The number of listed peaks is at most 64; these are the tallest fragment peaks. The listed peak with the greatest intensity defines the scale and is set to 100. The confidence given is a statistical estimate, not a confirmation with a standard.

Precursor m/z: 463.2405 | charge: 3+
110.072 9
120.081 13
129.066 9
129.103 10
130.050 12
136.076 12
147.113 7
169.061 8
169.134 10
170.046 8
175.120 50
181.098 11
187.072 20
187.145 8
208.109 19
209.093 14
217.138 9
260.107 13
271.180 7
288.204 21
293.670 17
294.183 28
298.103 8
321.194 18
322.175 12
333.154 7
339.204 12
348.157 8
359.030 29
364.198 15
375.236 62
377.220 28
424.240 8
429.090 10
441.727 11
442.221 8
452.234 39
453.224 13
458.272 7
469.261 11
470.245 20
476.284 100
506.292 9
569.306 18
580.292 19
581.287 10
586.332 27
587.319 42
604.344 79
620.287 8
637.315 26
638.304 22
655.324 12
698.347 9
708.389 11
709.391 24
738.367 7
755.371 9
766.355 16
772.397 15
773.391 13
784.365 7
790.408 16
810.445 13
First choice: QPLMQGEQTSIR - secure
Modifications: none
Formula: C57H98N18O20S
Precursor error: +5.1 ppm
Explained intensity: 63%
Bonds covered: 9 of 11
Organism: Homo sapiens
Residues whose order the peaks leave open: Q1-L3
Labelled peaks: 476.284 = y4+ | 604.344 = y5+ | 375.236 = y3+ | 175.120 = y1+ | 587.319 = y5-NH3+ | 452.234 = b4-H2O+ | 586.332 = y5-H2O+ | 637.315 = b6-H2O+ | 638.304 = b6-NH3+ | 288.204 = y2+ | 470.245 = b4+ | 187.072 = int GE | 208.109 = b2-H2O+ | 580.292 = b5-H2O+ | 321.194 = b3-H2O+ | 293.670 = y5-H2O++ | 790.408 = y7+ | 766.355 = b7-H2O+ | 772.397 = y7-H2O+ | 209.093 = b2-NH3+ | 260.107 = int MQ | 339.204 = b3+ | 655.324 = b6+ | 322.175 = b3-NH3+ | 169.061 = int GE-H2O | 784.365 = b7+ | 271.180 = y2-NH3+ | 458.272 = y4-H2O+

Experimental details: Organism of origin: Homo sapiens. The digesting enzyme was trypsin. Fragmentation was done with HCD.